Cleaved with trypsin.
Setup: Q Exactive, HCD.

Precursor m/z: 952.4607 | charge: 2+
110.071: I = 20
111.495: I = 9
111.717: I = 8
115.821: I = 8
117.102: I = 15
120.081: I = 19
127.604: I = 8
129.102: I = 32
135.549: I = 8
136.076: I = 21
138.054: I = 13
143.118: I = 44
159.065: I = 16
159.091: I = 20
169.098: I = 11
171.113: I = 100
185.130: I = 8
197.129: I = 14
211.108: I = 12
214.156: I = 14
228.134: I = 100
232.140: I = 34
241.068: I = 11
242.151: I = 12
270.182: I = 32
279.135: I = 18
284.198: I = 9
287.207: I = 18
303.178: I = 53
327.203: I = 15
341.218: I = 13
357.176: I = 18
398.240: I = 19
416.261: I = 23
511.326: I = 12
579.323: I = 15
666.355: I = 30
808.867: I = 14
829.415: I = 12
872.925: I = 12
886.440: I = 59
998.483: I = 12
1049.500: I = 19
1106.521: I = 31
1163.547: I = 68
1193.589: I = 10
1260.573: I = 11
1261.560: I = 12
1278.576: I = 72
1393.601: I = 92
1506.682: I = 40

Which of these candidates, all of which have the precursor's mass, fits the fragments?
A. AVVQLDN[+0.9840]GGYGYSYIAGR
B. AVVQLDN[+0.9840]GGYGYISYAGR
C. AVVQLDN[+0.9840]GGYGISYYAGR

A, peptide AVVQLDN[+0.9840]GGYGYSYIAGR. Matched b and y ions stand at 17 for A, 15 for B and 14 for C.

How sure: near certain, 99%
Fragment matches: Imm-Y = 136.076, a2 = 143.118, b2 = 171.113, int(IA) = 185.130, int(QL-CO) = 214.156, int(VQ) = 228.134, y2 = 232.140, int(QL) = 242.151, b3 = 270.182, y3 = 303.178, int(VVQ) = 327.203, int(VQL) = 341.218, int(QLD) = 357.176, b4 = 398.240, y4 = 416.261, b5 = 511.326, y5 = 579.323, y6 = 666.355, y15-H2O++ = 808.867, y7 = 829.415, y8 = 886.440, y9 = 1049.500, y10 = 1106.521, y11 = 1163.547, y12-H2O = 1260.573, y12-NH3 = 1261.560, y12 = 1278.576, y13 = 1393.601, y14 = 1506.682